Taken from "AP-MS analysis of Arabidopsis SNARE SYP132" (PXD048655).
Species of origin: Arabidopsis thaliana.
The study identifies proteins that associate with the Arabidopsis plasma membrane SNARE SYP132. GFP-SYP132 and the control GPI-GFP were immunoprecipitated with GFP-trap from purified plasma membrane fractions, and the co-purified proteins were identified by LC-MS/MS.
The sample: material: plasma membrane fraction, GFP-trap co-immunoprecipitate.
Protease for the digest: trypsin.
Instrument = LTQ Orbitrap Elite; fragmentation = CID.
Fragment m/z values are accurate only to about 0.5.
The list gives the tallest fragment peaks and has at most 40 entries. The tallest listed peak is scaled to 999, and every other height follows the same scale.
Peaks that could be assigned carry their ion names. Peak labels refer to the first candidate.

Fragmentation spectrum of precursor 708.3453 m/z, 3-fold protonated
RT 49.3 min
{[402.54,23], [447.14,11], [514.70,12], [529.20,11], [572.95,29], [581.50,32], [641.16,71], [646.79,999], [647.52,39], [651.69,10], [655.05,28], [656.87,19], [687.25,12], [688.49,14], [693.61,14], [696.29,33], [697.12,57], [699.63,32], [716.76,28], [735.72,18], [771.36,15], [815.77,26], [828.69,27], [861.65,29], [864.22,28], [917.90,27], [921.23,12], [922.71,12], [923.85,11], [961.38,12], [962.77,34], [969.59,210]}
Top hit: unassigned
Observed mass: 2122.014 Da